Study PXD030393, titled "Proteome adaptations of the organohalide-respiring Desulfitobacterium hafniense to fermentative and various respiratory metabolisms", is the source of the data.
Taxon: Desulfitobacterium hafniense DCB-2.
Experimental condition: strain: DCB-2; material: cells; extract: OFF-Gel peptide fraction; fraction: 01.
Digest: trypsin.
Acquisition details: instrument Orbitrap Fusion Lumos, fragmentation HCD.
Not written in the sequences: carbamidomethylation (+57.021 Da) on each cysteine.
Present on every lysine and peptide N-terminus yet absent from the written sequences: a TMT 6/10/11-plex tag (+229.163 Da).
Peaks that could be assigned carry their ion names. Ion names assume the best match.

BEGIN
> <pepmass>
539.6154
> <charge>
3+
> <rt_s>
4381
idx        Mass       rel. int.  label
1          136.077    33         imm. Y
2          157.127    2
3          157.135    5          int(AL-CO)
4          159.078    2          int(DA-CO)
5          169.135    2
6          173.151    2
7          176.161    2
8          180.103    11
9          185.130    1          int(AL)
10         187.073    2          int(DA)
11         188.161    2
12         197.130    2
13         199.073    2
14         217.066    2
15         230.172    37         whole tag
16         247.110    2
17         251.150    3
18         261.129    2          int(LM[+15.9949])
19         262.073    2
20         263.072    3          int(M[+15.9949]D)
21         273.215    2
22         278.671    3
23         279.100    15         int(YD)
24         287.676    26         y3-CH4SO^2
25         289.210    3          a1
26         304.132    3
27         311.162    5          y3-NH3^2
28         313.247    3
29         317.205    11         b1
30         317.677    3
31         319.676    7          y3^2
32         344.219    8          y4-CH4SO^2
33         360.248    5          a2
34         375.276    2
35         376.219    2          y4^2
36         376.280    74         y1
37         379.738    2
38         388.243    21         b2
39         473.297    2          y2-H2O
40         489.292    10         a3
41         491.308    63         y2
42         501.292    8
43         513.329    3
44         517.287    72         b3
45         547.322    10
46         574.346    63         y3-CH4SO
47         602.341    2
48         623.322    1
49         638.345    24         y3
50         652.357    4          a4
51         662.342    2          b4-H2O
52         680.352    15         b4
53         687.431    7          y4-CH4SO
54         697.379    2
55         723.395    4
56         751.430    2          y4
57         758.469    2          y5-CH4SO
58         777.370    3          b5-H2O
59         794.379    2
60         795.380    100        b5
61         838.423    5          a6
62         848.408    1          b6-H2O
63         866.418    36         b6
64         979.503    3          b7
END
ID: SAEYDALM[+15.9949]DK 99%
PTMs: oxidation on M8
Chemical formula: C64[13C]8H115N13[15N]2O24S
Error: +4.6 ppm
Share of listed intensity explained: 89%
Backbone bonds with an ion: 9 of 9
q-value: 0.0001
Protein match: Extracellular solute-binding protein family 5 (Dhaf_3016, B8FZX8)
Precursor neutral mass: 1615.824 Da
Order not shown by the fragments: none